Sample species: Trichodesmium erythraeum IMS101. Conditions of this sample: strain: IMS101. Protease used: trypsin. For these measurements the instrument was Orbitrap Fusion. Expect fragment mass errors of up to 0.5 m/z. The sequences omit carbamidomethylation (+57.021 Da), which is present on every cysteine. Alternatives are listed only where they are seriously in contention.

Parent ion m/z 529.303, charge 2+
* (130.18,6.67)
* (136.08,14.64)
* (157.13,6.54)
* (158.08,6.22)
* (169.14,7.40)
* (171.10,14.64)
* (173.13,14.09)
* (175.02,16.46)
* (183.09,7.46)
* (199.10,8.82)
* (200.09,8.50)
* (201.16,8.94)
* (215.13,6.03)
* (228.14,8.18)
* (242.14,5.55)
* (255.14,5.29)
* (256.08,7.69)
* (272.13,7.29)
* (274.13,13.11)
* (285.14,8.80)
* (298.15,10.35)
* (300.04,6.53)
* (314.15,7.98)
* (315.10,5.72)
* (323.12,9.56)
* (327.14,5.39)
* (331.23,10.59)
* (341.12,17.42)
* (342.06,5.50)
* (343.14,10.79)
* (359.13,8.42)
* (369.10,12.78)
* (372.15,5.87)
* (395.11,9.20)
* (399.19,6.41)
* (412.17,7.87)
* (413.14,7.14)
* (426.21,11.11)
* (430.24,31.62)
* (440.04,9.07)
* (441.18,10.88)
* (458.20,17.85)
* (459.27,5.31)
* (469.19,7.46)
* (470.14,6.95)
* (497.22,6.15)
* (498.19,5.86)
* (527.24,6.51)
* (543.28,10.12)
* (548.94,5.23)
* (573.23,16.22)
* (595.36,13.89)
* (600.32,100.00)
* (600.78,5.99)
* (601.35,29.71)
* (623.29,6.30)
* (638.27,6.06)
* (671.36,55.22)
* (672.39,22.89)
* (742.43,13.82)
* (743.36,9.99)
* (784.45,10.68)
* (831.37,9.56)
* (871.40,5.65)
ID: EGSLAGIVVGR (secure, 99%)
Modifications: none
Elemental formula: C45H80N14O15
Calculated mass: 1056.5928 Da
Matched intensity: 49%
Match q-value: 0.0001
Residues the ladder does not order: E1-G2, V9-G10
Marked peaks: 157.13 y1-H2O | 169.14 b2-H2O | 175.02 y1 | 215.13 y2-NH3 | 256.08 b3-H2O | 272.13 y5 2+ | 274.13 b3 | 314.15 y3-NH3 | 331.23 y3 | 359.13 a4 | 369.10 b4-H2O | 412.17 y4-H2O | 430.24 y4 | 458.20 b5 | 459.27 b5 13C | 497.22 b6-H2O | 543.28 y5 | 600.32 y6 | 671.36 y7 | 672.39 y7 13C | 784.45 y8 | 871.40 y9